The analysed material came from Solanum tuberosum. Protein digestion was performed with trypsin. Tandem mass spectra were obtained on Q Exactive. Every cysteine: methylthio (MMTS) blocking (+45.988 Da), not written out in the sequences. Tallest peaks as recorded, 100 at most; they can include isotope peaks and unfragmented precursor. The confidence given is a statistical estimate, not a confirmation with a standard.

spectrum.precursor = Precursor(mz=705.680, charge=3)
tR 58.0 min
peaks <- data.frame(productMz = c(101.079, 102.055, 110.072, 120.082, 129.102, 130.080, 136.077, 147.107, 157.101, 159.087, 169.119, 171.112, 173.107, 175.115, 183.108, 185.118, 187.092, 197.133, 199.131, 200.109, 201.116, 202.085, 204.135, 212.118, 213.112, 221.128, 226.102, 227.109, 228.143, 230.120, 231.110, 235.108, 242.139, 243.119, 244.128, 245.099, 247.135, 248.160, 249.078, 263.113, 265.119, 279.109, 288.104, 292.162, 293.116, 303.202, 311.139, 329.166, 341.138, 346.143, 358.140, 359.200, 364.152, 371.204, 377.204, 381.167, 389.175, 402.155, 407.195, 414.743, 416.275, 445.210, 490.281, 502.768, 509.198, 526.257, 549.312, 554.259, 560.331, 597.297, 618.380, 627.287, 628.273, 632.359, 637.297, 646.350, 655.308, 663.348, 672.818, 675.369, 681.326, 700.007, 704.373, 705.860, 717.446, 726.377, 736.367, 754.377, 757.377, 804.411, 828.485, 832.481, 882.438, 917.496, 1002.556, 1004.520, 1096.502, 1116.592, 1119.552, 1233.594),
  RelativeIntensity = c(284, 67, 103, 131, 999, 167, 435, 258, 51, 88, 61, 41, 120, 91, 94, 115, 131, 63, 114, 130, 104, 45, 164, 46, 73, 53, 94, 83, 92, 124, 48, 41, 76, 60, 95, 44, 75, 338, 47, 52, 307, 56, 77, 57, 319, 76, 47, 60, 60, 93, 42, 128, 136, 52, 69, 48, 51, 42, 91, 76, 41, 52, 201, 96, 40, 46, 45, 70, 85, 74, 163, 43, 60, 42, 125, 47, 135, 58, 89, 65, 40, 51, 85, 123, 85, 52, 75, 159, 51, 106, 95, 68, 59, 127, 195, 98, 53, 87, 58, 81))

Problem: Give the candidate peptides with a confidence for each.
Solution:
1) KYDFTVQNDGDDVKLETK	99%

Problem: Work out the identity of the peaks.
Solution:
y1-18	129.102
imm. Y	136.077
y2	248.160
y4	490.281
y5	618.380
b6	754.377
b5	655.308
imm. F	120.082
b5-18	637.297
y9	1004.520
y9^2+	502.768
b3	407.195
y12-17^2+	672.818
y6	717.446
y11	1233.594
b6-18	736.367
b4	554.259
y3	377.204
y7	832.481
imm. E	102.055
b7	882.438
y10	1119.552
b2	292.162
a6	726.377
b3-18	389.175
p-17^3+	700.007
y12^2+	681.326
Another precursor seems to contribute: YEAQLEDGSLVGK, 2+, precursor 704.85. Ions: y2 204.135, y3 303.202, b3 364.152, y7 675.369, y8 804.411, y9 917.496, y11 1116.592